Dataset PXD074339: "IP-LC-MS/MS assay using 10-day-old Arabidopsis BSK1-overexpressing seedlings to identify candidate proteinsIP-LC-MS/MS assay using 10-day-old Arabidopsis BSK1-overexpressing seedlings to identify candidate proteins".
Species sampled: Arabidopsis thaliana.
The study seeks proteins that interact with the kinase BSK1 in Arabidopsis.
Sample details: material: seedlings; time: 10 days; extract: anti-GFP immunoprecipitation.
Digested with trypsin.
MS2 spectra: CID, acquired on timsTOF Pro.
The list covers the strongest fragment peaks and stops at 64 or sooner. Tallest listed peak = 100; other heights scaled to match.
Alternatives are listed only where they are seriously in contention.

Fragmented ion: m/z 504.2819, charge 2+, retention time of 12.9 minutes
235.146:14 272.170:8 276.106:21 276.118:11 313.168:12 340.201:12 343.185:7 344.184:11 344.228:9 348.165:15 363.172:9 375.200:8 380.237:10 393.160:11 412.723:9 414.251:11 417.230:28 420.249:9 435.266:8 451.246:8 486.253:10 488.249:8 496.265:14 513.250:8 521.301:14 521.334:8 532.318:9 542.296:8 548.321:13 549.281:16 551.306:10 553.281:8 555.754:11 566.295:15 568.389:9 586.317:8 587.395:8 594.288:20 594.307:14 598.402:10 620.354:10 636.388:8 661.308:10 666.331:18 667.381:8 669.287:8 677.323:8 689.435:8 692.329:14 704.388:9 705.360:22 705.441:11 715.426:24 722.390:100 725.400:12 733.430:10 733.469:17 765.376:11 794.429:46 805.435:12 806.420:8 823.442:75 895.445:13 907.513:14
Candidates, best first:
* ALTKGDFQK, 0.98
Formula: C45H74N12O14 | Precursor neutral mass: 1006.549 Da | Residues whose order the peaks leave open: A1-L2, G5-D6, F7-K9
Fragment ions: {"b6": 586.317, "y5": 594.288, "y6-NH3": 705.360, "y6": 722.390, "y7-H2O": 805.435, "y7-NH3": 806.420, "y7": 823.442}